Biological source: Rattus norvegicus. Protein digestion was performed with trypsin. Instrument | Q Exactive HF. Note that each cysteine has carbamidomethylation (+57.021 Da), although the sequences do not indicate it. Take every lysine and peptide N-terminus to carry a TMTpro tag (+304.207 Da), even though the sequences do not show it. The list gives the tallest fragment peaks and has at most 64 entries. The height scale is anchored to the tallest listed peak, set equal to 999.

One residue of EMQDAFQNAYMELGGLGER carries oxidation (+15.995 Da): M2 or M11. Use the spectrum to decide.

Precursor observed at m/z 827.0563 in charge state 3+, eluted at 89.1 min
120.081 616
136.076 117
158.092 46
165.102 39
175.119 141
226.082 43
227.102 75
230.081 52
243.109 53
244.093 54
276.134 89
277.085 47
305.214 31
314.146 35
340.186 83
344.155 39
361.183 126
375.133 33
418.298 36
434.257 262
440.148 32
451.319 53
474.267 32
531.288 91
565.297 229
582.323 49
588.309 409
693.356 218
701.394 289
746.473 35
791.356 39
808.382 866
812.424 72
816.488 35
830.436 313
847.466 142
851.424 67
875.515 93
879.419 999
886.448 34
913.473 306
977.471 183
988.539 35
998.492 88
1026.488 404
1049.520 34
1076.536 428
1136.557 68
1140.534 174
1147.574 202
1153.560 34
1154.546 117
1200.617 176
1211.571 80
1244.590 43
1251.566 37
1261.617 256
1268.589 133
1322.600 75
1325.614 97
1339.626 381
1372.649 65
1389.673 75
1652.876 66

Ion evidence (b4 at 808.382, b5 at 879.419 and b6 at 1026.488) fits M11, not M2. The modified site is M11, giving EMQDAFQNAYM(+15.99)ELGGLGER.

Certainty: firm, 99%
Assignments:
mz,ion
879.419,b5
808.382,b4
120.081,imm(F)
1076.536,y10-CH4SO
588.309,y6
1026.488,b6
1339.626,b9
830.436,y8
913.473,y9-CH4SO
701.394,y7
434.257,b1
1261.617,y12-CH4SO
565.297,b2
693.356,b3
1147.574,y11-CH4SO
977.471,y9
1140.534,y10
175.119,y1
1268.589,b8
361.183,y3
136.076,imm(Y)
1154.546,b7
1325.614,y12
531.288,y5
276.134,FQ internal
998.492,a6
1211.571,y11
1322.600,b9-NH3
1389.673,y13-CH4SO
812.424,y8-H2O
851.424,a5
244.093,QD internal
243.109,QN internal
277.085,M(+15.99)E internal
158.092,y1-NH3
344.155,y3-NH3
791.356,b4-NH3
1251.566,b8-NH3
314.146,QNA internal
375.133,MQD internal
474.267,y4
440.148,YM(+15.99)E internal
305.214,whole tag